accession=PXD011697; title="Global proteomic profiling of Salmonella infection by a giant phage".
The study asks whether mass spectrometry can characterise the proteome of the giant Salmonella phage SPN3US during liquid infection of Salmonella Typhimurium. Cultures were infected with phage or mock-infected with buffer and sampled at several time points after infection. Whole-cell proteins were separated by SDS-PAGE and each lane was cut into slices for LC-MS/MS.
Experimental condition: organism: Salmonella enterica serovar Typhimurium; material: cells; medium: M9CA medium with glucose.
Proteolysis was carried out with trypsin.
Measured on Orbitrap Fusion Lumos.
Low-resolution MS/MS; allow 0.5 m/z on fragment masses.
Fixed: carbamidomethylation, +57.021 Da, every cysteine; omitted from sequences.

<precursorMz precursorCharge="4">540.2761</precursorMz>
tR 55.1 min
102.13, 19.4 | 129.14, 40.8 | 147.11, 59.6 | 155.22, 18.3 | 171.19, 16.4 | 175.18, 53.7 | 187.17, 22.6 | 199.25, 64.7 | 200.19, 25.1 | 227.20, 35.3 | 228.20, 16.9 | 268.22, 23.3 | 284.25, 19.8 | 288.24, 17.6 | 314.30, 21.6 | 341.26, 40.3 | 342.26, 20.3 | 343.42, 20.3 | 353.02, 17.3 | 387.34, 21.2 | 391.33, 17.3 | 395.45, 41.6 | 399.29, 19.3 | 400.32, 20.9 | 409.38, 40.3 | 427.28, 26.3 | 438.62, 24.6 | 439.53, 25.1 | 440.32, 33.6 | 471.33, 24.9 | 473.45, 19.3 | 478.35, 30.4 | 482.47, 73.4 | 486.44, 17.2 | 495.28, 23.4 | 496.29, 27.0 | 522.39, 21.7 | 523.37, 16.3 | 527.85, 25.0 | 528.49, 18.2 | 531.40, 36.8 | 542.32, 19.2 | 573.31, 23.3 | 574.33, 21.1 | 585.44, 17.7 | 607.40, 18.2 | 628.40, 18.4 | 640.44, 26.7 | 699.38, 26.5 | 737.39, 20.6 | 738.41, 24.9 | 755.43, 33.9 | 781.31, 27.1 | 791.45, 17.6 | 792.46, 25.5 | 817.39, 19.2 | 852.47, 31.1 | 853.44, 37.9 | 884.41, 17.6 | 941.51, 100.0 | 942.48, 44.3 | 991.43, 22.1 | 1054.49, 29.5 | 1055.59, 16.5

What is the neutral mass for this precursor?
That works out to 2157.075 Da: (m/z − 1.00728) × 4.

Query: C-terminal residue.
Lysine (K)

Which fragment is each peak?
  147.11 y1
  284.25 y2
  341.26 y3
  171.19 y3 2+
  440.32 y4
  640.44 y6
  755.43 y7
  884.41 y8
  941.51 y9
  471.33 y9 2+
  1054.49 y10
  527.85 y10 2+
  175.18 b2
  781.31 b8
  391.33 b8 2+
  991.43 b10
  496.29 b10 2+
  129.14 y1-H2O
  738.41 y7-NH3
  942.48 y9 iso1
  1055.59 y10 iso1

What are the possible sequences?
SSSNPHGNPLIIGEDVTVGHK
Certainty: secure, 99%